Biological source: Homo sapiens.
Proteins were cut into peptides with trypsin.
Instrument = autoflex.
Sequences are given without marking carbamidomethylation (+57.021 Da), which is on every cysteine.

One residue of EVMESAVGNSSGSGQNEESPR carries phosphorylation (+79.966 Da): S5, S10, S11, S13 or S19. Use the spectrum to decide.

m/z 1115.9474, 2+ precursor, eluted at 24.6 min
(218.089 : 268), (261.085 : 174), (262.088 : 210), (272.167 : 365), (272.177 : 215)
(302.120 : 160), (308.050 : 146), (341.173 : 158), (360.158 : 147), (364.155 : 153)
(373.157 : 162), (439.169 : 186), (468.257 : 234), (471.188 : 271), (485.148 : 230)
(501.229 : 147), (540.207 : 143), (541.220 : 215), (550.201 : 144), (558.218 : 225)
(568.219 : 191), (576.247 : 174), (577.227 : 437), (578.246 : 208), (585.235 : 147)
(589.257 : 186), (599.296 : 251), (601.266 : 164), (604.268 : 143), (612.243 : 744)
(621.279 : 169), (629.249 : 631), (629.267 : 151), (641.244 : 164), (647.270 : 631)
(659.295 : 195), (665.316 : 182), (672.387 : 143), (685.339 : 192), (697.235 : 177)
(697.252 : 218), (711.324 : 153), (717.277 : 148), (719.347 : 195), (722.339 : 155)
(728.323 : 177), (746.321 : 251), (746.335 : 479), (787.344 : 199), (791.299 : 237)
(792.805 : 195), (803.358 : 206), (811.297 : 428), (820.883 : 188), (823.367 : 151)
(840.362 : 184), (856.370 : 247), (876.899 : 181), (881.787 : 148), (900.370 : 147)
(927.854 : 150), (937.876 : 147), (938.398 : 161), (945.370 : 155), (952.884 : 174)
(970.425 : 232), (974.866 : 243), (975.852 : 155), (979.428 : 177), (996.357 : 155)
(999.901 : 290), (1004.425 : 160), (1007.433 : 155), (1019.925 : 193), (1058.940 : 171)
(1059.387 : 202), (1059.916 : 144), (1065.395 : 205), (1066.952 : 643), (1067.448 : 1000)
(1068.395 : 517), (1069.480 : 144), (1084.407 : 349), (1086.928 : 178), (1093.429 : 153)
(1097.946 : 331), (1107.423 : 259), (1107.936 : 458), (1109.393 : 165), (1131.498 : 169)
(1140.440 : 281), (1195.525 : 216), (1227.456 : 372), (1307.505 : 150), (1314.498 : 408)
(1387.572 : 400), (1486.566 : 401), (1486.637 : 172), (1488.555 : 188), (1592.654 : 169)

The assignment to S19 agrees with y4 at 568.219, y5 at 697.252 and y6 at 811.297, while the assignment to S13 does not. ion(s): y5 at 697.252, y6 at 811.297 and y10 at 1140.440 | fits: S19 | does not fit: S11. y6 at 811.297, y10 at 1140.440 and y11 at 1227.456 will fit S19 but will not fit S10. Result: site S19, EVMESAVGNSSGSGQNEES[+79.9663]PR.

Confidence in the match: very strong, 99%
Interpreted peaks: y2 at 272.17, b3 at 360.16, y3 at 439.17, b4-H2O at 471.19, y4-H2O at 550.20, b5-H2O at 558.22, y4 at 568.22, b6-H2O at 629.27, b6 at 647.27, y5 at 697.25, b7-H2O at 728.32, b7 at 746.34, y15++ at 792.81, b8 at 803.36, y6 at 811.30, b9-NH3 at 900.37, y18-NH3++ at 927.85, b10 at 1004.43, y9-H2O at 1065.40, parent-H3PO4++ at 1066.95, parent-H3PO4++ isotope at 1067.45, parent-NH3++ at 1107.42, y10 at 1140.44, y11 at 1227.46, y12 at 1314.50, y14-H3PO4 at 1387.57, y15-H3PO4 at 1486.64